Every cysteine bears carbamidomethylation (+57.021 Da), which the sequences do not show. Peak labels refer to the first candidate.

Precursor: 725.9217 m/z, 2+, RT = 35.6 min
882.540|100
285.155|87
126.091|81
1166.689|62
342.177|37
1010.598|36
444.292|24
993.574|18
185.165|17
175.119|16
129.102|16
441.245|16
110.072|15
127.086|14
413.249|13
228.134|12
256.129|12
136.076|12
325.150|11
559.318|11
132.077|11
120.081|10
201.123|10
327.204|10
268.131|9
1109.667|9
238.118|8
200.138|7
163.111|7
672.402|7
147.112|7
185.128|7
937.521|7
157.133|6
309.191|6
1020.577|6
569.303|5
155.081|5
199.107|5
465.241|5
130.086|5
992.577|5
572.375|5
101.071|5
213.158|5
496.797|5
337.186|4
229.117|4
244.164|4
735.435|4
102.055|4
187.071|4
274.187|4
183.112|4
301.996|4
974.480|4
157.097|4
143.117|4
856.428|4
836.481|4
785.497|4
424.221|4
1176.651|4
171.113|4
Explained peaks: [(175.119, "y1 +R"), (274.187, "y2 +V"), (444.292, "y4 +AV"), (559.318, "y5 +D"), (672.402, "y6 +L"), (882.540, "y8 +PL"), (1010.598, "y9 +Q"), (1109.667, "y10 +V"), (1166.689, "y11 +G"), (285.155, "b2 +NK[+42.0106]"), (342.177, "b3 +G"), (441.245, "b4 +V"), (569.303, "b5 +Q"), (993.574, "y9-NH3"), (496.797, "y9-H2O²⁺"), (268.131, "b2-NH3"), (325.150, "b3-NH3"), (424.221, "b4-NH3"), (413.249, "a4"), (129.102, "internal GV-CO"), (157.097, "internal GV"), (171.113, "internal AV"), (187.071, "internal DA"), (200.138, "internal K[+42.0106]G-CO"), (201.123, "internal LD-CO"), (228.134, "internal K[+42.0106]G"), (229.117, "internal LD"), (327.204, "internal K[+42.0106]GV"), (101.071, "Imm-Q"), (126.091, "Imm-K(ac)-NH3"), (143.117, "Imm-K(ac)")]
Best candidate: NK[+42.0106]GVQPLLDAVVR
Match confidence: almost certain, 99%
Elemental formula: C64H111N19O19; Cleavages seen: 9 of 12; Organism: Streptomyces coelicolor; Neutral mass: 1449.829 Da; Residues the ladder does not order: N1-K2, P6-L7, A10-V11

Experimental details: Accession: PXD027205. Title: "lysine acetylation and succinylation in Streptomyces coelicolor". Origin (species): Streptomyces coelicolor. Mycelium from TSB with 50 mM glucose was lysed in urea buffer with deacetylase inhibitors, TCA-precipitated and trypsin-digested. Acetyl- or succinyl-lysine peptides were enriched with antibody beads and run by nanoLC-MS/MS, data-dependent top 20, on a Q Exactive Orbitrap. Sample conditions: strain: M145; material: mycelium cells; medium: TSB with 50 mM glucose; time: log phase, 2 days. The peptides result from digestion with trypsin. Instrument: Q Exactive HF-X; fragmentation: HCD.